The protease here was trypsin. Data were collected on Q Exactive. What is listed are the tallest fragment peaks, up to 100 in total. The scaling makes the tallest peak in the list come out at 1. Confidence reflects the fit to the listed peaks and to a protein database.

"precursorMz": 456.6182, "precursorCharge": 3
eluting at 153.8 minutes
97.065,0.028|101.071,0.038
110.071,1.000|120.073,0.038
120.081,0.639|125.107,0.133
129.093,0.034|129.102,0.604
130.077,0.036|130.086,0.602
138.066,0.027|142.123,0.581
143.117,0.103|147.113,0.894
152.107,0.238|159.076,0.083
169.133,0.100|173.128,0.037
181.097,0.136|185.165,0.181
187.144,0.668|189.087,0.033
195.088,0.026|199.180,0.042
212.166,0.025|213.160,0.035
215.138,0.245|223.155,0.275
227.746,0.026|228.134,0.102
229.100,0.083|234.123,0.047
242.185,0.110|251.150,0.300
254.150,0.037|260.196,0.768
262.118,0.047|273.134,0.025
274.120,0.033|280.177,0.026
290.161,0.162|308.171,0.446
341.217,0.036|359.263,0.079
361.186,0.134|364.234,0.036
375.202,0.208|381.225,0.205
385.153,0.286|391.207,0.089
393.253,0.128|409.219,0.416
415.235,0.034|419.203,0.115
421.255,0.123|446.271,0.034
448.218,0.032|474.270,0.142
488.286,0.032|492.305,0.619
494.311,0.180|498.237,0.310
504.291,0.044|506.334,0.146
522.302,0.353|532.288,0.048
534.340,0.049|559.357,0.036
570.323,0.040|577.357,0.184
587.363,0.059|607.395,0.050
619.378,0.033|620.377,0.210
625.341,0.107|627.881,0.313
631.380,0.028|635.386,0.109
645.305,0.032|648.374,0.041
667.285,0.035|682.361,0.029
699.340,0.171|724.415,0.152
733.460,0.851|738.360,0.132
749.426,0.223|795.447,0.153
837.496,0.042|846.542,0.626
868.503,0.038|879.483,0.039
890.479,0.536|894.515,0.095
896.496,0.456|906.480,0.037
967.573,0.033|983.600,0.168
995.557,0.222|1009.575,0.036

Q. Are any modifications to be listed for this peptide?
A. No modification to report.

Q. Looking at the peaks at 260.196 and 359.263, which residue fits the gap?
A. Gap: 99.067 | Match: valine (V) | Residue mass: 99.068

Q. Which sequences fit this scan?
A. LTGLHILNFVLK
Certainty: very high

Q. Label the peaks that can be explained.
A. y1 +K 147.11 | y2 +L 260.20 | y3 +V 359.26 | y4 +F 506.33 | y5 +N 620.38 | y6 +L 733.46 | y7 +I 846.54 | y8 +H 983.60 | y8 2+ 492.31 | y10 2+ +GL 577.36 | y11 2+ +T 627.88 | b2 +LT 215.14 | b5 +GLH 522.30 | b6 +I 635.39 | b9 +LNF 1009.58 | y1-H2O 129.10 | y1-NH3 130.09 | y2-H2O 242.19 | b3-H2O 254.15 | b5-H2O 504.29 | a2 187.14 | a5 494.31 | a6 607.40 | internal-TG 159.08 | internal-VL-CO 185.17 | internal-VL 213.16 | internal-LH-CO 223.16 | internal-LN 228.13 | internal-NF-CO 234.12 | internal-LH 251.15 | internal-NF 262.12 | internal-GLH 308.17 | internal-ILN 341.22 | internal-NFV 361.19 | internal-LHI 364.23 | internal-LNF 375.20 | internal-TGLH 409.22 | internal-GLHI 421.26 | internal-LNFV 474.27 | internal-ILNF 488.29 | imm(H) 110.07 | imm(F) 120.08

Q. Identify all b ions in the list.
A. b2, b5, b6 and b9.

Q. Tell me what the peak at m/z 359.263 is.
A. Assignment for m/z 359.263: y3, i.e. the last 3 residues (VLK), charge 1+.

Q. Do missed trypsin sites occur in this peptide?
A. It has none.

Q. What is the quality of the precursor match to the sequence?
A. Theoretical m/z = 456.6185, thus error = -0.6 ppm.